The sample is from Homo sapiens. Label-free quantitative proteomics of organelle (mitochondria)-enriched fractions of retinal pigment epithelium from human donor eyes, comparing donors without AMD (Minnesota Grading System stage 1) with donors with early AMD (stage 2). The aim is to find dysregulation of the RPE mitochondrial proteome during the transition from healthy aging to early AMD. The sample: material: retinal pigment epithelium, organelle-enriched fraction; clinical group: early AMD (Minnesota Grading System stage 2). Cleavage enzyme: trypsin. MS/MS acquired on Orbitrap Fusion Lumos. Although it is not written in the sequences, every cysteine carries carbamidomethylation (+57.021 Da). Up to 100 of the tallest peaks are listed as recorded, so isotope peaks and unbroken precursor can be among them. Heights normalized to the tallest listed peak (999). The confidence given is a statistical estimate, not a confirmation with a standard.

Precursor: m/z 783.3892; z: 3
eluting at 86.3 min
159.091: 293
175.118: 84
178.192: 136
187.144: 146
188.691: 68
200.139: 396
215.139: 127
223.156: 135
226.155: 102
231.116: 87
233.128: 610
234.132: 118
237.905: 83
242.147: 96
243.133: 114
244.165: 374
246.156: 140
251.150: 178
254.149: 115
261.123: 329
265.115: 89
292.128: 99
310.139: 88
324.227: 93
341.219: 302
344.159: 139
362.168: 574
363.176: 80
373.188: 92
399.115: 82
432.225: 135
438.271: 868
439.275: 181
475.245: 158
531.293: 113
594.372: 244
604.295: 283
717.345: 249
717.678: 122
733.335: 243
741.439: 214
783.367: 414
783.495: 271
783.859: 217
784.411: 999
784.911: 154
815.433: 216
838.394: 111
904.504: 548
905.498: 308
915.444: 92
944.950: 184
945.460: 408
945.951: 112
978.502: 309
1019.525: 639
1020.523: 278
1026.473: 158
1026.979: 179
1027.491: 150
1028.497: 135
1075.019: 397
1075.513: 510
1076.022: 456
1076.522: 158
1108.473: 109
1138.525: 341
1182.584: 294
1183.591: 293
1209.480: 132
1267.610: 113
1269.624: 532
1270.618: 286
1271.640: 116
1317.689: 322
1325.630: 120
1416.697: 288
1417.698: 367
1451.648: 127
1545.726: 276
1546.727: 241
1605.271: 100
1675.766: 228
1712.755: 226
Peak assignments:
187.144,int TL-CO
200.139,b(2)
215.139,int TL
226.155,y(2)-H2O
233.128,int PY-CO
234.132,int PY-CO iso1
243.133,int LE
244.165,y(2)
261.123,int PY
265.115,int YT
341.219,y(3)
344.159,int PYT-H2O
362.168,int PYT
438.271,y(4)
439.275,y(4) iso1
594.372,y(5)
604.295,int PYTLE
733.335,int PYTLEE
741.439,y(6)
904.504,y(7)
915.444,b(8)-NH3
944.950,y(15)++
945.460,y(15)++ iso1
1019.525,y(8)
1020.523,y(8) iso1
1026.473,y(16)++
1026.979,y(16)++ iso1
1075.019,y(17)++
1075.513,y(17)++ iso1
1076.022,y(17)++ iso2
1076.522,y(17)++ iso3
1182.584,y(9)
1183.591,y(9) iso1
1269.624,y(10)
1270.618,y(10) iso1
1416.697,y(11)
1417.698,y(11) iso1
1545.726,y(12)
1546.727,y(12) iso1
First choice: AKPYTLEEFSYDYFRPPPK [0.99]
PTMs: none
Chemical formula: C113H158N24O31
Theoretical neutral mass: 2347.1525 Da
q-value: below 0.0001
Source protein: Unconventional myosin-VIIa (MYO7A, Q13402)
Location: 1709-1727
Observed mass: 2347.146 Da
Residues whose order the peaks leave open: A1-K2, T5-E7, P18-K19